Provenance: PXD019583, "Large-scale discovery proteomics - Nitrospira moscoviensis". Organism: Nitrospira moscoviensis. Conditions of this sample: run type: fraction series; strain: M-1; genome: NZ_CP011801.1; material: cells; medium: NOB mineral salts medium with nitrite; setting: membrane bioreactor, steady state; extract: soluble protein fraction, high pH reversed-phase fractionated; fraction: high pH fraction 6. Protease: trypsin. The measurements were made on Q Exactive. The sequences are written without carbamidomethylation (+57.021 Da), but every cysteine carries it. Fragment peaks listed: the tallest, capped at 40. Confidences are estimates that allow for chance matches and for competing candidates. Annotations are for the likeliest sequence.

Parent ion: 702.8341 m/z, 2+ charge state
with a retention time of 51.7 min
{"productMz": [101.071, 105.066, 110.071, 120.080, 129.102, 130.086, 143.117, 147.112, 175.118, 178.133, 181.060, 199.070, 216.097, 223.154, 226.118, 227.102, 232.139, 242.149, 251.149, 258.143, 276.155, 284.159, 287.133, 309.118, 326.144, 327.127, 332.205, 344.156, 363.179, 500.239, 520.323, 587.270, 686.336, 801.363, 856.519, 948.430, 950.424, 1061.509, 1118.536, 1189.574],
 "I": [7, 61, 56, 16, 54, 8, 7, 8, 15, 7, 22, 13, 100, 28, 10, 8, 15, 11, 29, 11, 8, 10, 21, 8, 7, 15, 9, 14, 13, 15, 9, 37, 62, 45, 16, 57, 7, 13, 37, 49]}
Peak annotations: [(175.118, "y1 +R"), (232.139, "y2 +G"), (363.179, "y3 +M"), (500.239, "y4 +H"), (587.270, "y5 +S"), (686.336, "y6 +V"), (801.363, "y7 +D"), (948.430, "y8 +F"), (1061.509, "y9 +L"), (1118.536, "y10 +G"), (1189.574, "y11 +A"), (216.097, "b2 +SQ"), (287.133, "b3 +A"), (344.156, "b4 +G"), (199.070, "b2-NH3"), (326.144, "b4-H2O"), (327.127, "b4-NH3"), (242.149, "int(AGL)"), (101.071, "Q immonium"), (110.071, "H immonium"), (120.080, "F immonium")]
Interpretation: SQAGLFDVSHMGR (confidence 99%)
Modifications: none
Elemental formula: C59H93N19O19S
From protein: Aminomethyltransferase (gcvT, A0A0K2G6S5)
Stretches of unproven order: S1-Q2